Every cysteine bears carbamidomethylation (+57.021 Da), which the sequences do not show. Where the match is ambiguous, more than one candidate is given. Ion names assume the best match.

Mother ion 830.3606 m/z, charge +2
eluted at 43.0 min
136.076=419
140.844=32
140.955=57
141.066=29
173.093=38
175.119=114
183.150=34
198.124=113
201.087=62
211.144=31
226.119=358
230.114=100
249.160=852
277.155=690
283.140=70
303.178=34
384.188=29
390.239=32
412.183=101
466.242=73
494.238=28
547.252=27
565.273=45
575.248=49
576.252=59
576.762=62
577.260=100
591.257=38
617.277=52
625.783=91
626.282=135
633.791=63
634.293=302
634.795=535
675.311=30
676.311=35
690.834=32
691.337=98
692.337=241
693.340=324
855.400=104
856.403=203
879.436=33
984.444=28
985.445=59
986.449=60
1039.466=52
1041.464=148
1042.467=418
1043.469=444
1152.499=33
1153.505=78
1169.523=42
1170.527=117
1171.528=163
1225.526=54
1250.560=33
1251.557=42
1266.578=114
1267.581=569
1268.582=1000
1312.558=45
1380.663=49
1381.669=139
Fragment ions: 494.238 [y4] | 565.273 [y5 +A] | 879.436 [y8 +SNL] | 1039.466 [y9 +C] | 1225.526 [y11 +GE] | 1312.558 [y12 +S] | 201.087 [b2 +AE] | 173.093 [a2]
Peptide: AEFSGECSNLADRGF
Confidence: medium, 75%
Runners-up: none

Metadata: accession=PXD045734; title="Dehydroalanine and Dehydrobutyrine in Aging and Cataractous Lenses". This one is from Homo sapiens. The sample: material: lens fiber cells; extract: urea-insoluble fraction; lens region: inner nucleus. Enzyme used for proteolysis: trypsin. Recorded with HCD fragmentation (instrument: Q Exactive).